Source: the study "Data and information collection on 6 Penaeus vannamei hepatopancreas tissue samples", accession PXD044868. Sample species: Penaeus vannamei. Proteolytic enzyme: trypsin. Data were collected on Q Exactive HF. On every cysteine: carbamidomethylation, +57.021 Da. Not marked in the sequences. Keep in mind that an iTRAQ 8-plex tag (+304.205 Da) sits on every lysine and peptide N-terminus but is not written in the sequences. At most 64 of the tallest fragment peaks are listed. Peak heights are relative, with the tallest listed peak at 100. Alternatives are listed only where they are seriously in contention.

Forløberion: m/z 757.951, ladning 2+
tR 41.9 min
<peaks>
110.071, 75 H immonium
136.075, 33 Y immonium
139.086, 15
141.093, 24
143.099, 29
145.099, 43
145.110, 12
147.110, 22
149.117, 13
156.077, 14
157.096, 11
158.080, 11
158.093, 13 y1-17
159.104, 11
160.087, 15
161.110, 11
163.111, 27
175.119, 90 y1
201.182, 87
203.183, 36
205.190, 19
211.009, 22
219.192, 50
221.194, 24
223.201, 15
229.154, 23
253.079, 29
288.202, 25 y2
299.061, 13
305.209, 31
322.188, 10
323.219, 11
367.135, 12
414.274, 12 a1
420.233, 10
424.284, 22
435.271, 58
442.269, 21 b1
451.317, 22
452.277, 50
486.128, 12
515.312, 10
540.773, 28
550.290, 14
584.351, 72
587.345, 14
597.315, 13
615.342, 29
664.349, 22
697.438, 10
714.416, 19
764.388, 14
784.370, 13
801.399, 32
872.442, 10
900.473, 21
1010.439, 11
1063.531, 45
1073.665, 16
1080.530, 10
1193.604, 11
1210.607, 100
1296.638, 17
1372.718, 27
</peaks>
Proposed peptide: HALYVPLEIR
Conf.: 30%
Neutral mass: 1513.887 Da